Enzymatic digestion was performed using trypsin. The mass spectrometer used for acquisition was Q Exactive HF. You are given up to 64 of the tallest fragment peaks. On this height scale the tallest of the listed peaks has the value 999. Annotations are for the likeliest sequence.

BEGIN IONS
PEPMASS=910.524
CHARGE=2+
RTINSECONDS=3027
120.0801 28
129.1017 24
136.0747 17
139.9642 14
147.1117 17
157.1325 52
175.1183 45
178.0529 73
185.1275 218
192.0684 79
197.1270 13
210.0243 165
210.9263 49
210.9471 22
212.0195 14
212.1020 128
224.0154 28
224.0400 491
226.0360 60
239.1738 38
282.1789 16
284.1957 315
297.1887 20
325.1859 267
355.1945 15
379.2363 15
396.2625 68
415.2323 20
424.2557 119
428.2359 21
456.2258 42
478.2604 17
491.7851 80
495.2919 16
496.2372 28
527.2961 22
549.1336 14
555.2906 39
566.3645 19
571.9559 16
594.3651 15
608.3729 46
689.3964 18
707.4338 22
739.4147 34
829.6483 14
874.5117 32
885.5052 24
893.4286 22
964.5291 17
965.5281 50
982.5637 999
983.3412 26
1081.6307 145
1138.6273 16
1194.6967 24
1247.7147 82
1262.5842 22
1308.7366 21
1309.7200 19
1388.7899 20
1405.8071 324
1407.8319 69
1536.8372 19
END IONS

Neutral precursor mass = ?
Multiplying (m/z − 1.00728) by 2 gives a neutral mass of 1819.033 Da.

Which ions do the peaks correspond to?
a2+ = 157.1325 | y1+ = 175.1183 | b2+ = 185.1275 | int(VP) = 197.1270 | int(PN) = 212.1020 | b3+ = 284.1957 | int(PNL) = 325.1859 | b4+ = 415.2323 | int(PNLV) = 424.2557 | int(MPNL) = 456.2258 | y10++ = 491.7851 | y7+ = 689.3964 | b7+ = 739.4147 | y9+ = 885.5052 | y10-NH3+ = 965.5281 | y10+ = 982.5637 | y11+ = 1081.6307 | y14-NH3+ = 1388.7899 | y14+ = 1405.8071 | y15+ = 1536.8372

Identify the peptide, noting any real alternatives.
AIVMPNLVPPVTTVAAAR
Est. probability: 0.99
Also possible: none

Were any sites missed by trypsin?
The peptide contains none.

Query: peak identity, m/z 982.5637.
The peak at m/z 982.5637 comes from y10+, that is, the last 10 residues (PPVTTVAAAR), charge 1+.

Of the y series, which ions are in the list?
y1, y7, y9, y10, y11, y14 and y15.

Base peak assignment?
You are looking at y10+ at m/z 982.5637, which corresponds to the last 10 residues (PPVTTVAAAR), charge 1+.